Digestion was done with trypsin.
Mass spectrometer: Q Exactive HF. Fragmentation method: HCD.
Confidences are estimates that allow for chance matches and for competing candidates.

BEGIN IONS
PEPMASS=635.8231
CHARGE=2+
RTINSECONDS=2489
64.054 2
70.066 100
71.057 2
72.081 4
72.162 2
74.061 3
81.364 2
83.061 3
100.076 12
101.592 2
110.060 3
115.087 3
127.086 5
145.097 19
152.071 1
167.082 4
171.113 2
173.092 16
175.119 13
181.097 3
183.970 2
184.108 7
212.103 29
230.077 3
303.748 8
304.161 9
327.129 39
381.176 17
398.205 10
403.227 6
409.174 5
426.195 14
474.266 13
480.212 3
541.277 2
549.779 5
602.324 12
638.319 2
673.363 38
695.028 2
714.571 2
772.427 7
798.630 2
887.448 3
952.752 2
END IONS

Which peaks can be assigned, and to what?
y1 +R (175.12); y2 +E (304.16); y3 +V (403.23); y4 +A (474.27); y5 +Q (602.32); y6 +A (673.36); y7 +V (772.43); y8 +D (887.45); y10(2+) +PN (549.78); b2 +AT (173.09); a2 (145.10); internal-VA (171.11); internal-PN-28 (184.11); internal-PN (212.10); internal-ND (230.08); internal-PND (327.13); internal-PNDV (426.20); immonium P (70.07); immonium V (72.08); immonium T (74.06)

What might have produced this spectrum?
ATPNDVAQAVER (confidence 0.99)

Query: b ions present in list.
b2.

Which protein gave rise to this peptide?
ATP-binding subunit ClpA (ClpA) (FTRO_0080070, A0A3F3H4L1), residues 389 to 400.